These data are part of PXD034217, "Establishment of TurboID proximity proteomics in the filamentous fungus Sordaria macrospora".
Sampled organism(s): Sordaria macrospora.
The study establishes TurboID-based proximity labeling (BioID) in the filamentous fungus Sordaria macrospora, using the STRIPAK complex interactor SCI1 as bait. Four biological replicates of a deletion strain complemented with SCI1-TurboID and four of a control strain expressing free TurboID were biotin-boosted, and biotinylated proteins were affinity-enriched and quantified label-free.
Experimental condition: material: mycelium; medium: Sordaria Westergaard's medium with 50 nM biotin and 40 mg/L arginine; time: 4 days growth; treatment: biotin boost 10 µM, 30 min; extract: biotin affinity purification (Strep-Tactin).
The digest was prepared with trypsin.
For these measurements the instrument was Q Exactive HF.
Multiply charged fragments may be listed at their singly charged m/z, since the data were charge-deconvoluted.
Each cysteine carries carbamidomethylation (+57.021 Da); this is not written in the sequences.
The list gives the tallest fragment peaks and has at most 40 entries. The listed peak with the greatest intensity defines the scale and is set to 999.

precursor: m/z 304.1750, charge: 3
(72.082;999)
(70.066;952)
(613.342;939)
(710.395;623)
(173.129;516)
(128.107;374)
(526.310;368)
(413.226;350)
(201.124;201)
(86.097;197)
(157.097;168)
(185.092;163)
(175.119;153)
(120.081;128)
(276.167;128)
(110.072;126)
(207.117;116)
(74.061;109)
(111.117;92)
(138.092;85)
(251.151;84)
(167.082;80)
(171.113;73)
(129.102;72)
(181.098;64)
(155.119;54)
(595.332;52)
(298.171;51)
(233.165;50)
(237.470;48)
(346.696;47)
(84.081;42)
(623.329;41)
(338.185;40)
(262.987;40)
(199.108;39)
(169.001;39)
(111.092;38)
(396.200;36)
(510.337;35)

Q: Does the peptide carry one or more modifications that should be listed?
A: No.

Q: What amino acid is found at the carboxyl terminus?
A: R, that is, arginine.

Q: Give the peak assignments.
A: 175.119 y1 +R | 276.167 y2 +T | 413.226 y3 +H | 207.117 y3^2 | 526.310 y4 +L | 613.342 y5 +S | 710.395 y6 +P | 237.470 y6^3 | 201.124 b2 +VT | 396.200 y3-NH3 | 595.332 y5-H2O | 346.696 y6-H2O^2 | 173.129 a2 | 157.097 internal-PS-CO | 167.082 internal-PS-H2O | 171.113 internal-TP-CO | 181.098 internal-TP-H2O | 185.092 internal-PS | 199.108 internal-TP | 251.151 internal-LH | 338.185 internal-SLH | 70.066 Imm-P | 72.082 Imm-V | 74.061 Imm-T | 86.097 Imm-L/I | 110.072 Imm-H

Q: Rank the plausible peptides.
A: VTPSLHTR
Est. probability: 99%
Other contenders: -